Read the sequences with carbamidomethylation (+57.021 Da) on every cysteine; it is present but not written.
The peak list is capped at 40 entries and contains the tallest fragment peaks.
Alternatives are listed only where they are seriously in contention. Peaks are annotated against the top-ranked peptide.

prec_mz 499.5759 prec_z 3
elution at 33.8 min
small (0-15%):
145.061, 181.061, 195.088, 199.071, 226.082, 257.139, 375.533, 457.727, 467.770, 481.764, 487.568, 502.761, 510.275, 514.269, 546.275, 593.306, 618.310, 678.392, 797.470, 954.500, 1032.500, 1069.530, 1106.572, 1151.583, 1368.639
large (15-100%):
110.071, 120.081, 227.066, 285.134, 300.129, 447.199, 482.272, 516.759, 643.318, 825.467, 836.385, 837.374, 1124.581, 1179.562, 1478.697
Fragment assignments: 300.129 y3 +HGS | 447.199 y4 +F | 643.318 y6 +PV | 457.727 y8^2 +RD | 514.269 y9^2 +L | 1124.581 y10 +P | 375.533 y10^3 | 1368.639 y12 +DE | 145.061 y2-H2O | 1106.572 y10-H2O | 618.310 y11-H2O^2 | 226.082 b2-H2O | 227.066 b2-NH3 | 836.385 b7-H2O | 837.374 b7-NH3 | 1032.500 b9-H2O | 516.759 b9-H2O^2 | 195.088 int HG | 257.139 int FH-CO | 285.134 int FH | 482.272 int PLRD | 678.392 int PLRDPV | 110.071 imm(H) | 120.081 imm(F)
Best hit: QDEPLRDPVFHGS
Match confidence: 99%
PTMs: none
Error: +0.2 ppm
Share of listed intensity explained: 67%
Bonds covered: 7 of 12
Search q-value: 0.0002
Protein: Uncharacterized protein (SMACR_01546, A0A8S9A0V1)
Location: 124-136
Residues the ladder does not order: D2-E3, R6-D7, P8-V9, H11-S13

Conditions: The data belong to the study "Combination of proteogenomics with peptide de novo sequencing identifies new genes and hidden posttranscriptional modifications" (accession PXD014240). The sample was taken from Sordaria macrospora. Sample details: strain: R19027 (wild type); genotype: wild type; genome: PRJNA391581; material: mycelium; time: 7 days; medium: BMM liquid medium; method: trypsin digestion, pH 8. Proteins were proteolysed with trypsin.